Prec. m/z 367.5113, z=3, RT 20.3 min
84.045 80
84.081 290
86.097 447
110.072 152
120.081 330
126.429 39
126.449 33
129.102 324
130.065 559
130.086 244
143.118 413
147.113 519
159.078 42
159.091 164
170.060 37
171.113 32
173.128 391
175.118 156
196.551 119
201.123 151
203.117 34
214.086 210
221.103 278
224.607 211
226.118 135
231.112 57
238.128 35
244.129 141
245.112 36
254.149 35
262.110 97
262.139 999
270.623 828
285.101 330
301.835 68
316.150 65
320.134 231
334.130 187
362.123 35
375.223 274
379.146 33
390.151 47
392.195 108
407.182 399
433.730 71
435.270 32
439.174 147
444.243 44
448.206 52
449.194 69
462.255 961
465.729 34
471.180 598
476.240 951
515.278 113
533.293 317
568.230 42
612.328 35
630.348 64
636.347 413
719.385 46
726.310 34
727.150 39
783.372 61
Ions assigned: 84.081 immonium K-NH3, 86.097 immonium L/I, 110.072 immonium H, 129.102 y1-H2O, 130.086 y1-NH3, 147.113 y1, 159.078 internal AS, 159.091 immonium W, 173.128 internal SL-CO, 201.123 internal SL, 221.103 b2-CH4SO, 244.129 y2-H2O, 245.112 y2-NH3, 262.139 y2, 285.101 b2, 316.150 internal SLD, 375.223 y3, 407.182 b3-CH4SO, 444.243 y4-H2O, 462.255 y4, 471.180 b3, 515.278 y5-H2O, 533.293 y5, 568.230 b4, 630.348 y6
Ranking: {"M[Oxidation]HWPASLDK": 0.98}
Mods: oxidation on M1; Molecular formula: C49H73N13O14S; Theoretical neutral mass: 1099.5121 Da; Error: +0.0 ppm; Explained intensity: 55%; Cleavages seen: 7 of 8; Protein match: NADP-dependent oxidoreductase domain-containing protein (SMACR_01090, A0A8S8ZGU4); Protein's organism: Sordaria macrospora; Order not shown by the fragments: M1-H2

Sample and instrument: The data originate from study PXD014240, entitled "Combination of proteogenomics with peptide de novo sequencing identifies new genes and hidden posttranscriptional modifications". Material from Sordaria macrospora was analysed. Recorded for this sample: strain: R19027 (wild type); genotype: wild type; genome: PRJNA391581; material: mycelium; time: 7 days; medium: BMM liquid medium; method: trypsin digestion, pH 8. Protease used: trypsin.